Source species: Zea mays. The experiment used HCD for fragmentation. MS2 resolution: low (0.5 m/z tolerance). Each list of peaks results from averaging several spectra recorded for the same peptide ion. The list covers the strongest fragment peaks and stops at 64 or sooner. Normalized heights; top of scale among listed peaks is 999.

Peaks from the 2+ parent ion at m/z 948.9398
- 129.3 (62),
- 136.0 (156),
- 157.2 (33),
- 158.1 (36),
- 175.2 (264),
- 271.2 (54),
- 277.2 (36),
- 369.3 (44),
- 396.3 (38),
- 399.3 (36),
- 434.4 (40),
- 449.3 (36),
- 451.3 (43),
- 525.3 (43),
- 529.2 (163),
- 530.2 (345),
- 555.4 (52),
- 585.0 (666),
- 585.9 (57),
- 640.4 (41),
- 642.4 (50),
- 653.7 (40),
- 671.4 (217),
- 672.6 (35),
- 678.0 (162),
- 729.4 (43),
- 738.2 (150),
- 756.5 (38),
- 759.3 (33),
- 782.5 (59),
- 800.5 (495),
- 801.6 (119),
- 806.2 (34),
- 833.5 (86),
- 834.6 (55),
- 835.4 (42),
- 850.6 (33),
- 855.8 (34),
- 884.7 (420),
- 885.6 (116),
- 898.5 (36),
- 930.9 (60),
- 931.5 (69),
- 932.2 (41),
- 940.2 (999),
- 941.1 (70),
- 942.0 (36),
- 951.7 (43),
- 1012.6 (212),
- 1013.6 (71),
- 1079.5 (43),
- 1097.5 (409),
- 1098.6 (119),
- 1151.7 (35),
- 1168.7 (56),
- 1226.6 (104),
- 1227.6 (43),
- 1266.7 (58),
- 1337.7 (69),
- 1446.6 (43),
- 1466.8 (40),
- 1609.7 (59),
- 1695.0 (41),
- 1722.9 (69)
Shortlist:
1) EGVQEADRPDEGYYIR, probability 0.99
Mods: none | Formula: C81H121N23O30 | Calculated monoisotopic mass: 1895.8650 Da | Share of listed intensity explained: 69% | Bond coverage: 9 of 15
Assigned peaks:
- 129.3 (62) = ?,
- 136.0 (156) = ?,
- 157.2 (33) = y(1)-18,
- 158.1 (36) = y(1)-17,
- 175.2 (264) = y(1),
- 271.2 (54) = y(2)-17,
- 277.2 (36) = ?,
- 369.3 (44) = ?,
- 396.3 (38) = b(4)-18,
- 399.3 (36) = ?,
- 434.4 (40) = ?,
- 449.3 (36) = ?,
- 451.3 (43) = y(3),
- 525.3 (43) = b(5)-18,
- 529.2 (163) = ?,
- 530.2 (345) = ?,
- 555.4 (52) = ?,
- 585.0 (666) = y(9)^2+,
- 585.9 (57) = ?,
- 640.4 (41) = ?,
- 642.4 (50) = ?,
- 653.7 (40) = ?,
- 671.4 (217) = y(5),
- 672.6 (35) = y(5) isotope,
- 678.0 (162) = y(11)^2+,
- 729.4 (43) = b(7),
- 738.2 (150) = ?,
- 756.5 (38) = ?,
- 759.3 (33) = ?,
- 782.5 (59) = y(6)-18,
- 800.5 (495) = y(6),
- 801.6 (119) = y(6) isotope,
- 806.2 (34) = ?,
- 833.5 (86) = ?,
- 834.6 (55) = ?,
- 835.4 (42) = ?,
- 850.6 (33) = ?,
- 855.8 (34) = ?,
- 884.7 (420) = y(15)^2+,
- 885.6 (116) = ?,
- 898.5 (36) = y(7)-17,
- 930.9 (60) = ?,
- 931.5 (69) = ?,
- 932.2 (41) = ?,
- 940.2 (999) = parent-18^2+,
- 941.1 (70) = ?,
- 942.0 (36) = ?,
- 951.7 (43) = ?,
- 1012.6 (212) = y(8),
- 1013.6 (71) = y(8) isotope,
- 1079.5 (43) = ?,
- 1097.5 (409) = b(10),
- 1098.6 (119) = b(10) isotope,
- 1151.7 (35) = y(9)-17,
- 1168.7 (56) = y(9),
- 1226.6 (104) = b(11),
- 1227.6 (43) = b(11) isotope,
- 1266.7 (58) = ?,
- 1337.7 (69) = y(11)-17,
- 1446.6 (43) = b(13),
- 1466.8 (40) = y(12)-17,
- 1609.7 (59) = b(14),
- 1695.0 (41) = ?,
- 1722.9 (69) = b(15)